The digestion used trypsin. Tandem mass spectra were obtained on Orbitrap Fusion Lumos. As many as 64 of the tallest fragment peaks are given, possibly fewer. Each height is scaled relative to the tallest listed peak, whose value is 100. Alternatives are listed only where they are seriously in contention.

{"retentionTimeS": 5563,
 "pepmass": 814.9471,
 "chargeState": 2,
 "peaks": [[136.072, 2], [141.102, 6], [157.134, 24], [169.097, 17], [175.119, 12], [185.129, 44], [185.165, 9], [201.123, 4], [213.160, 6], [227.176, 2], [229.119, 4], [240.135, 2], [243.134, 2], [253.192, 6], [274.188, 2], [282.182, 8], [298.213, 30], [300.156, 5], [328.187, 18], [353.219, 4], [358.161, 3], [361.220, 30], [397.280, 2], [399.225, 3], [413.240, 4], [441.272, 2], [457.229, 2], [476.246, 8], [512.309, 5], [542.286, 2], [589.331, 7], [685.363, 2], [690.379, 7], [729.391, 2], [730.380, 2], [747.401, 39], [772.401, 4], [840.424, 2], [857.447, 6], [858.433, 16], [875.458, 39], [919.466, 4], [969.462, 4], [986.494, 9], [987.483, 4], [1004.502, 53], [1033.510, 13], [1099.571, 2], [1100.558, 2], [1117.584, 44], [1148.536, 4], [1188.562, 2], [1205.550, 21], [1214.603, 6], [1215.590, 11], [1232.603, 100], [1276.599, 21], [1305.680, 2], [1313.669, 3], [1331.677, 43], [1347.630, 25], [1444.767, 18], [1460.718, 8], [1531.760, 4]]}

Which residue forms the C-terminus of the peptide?
It is arginine (R).

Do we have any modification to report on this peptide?
Modifications to report: none.

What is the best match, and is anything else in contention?
AILVDLEQGTLDSVR (prob. 99%)

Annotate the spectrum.
157.134 (a2), 175.119 (y1), 185.129 (b2), 185.165 (LV-CO internal), 201.123 (DL-CO internal), 213.160 (LV internal), 227.176 (IL internal), 229.119 (DL internal), 243.134 (LE internal), 274.188 (y2), 298.213 (b3), 328.187 (LVD internal), 358.161 (DLE internal), 361.220 (y3), 397.280 (b4), 441.272 (ILVD internal), 457.229 (VDLE internal), 476.246 (y4), 512.309 (b5), 589.331 (y5), 690.379 (y6), 729.391 (y7-H2O), 730.380 (y7-NH3), 747.401 (y7), 857.447 (y8-H2O), 858.433 (y8-NH3), 875.458 (y8), 986.494 (y9-H2O), 987.483 (y9-NH3), 1004.502 (y9), 1099.571 (y10-H2O), 1100.558 (y10-NH3), 1117.584 (y10), 1214.603 (y11-H2O), 1215.590 (y11-NH3), 1232.603 (y11), 1313.669 (y12-H2O), 1331.677 (y12), 1444.767 (y13)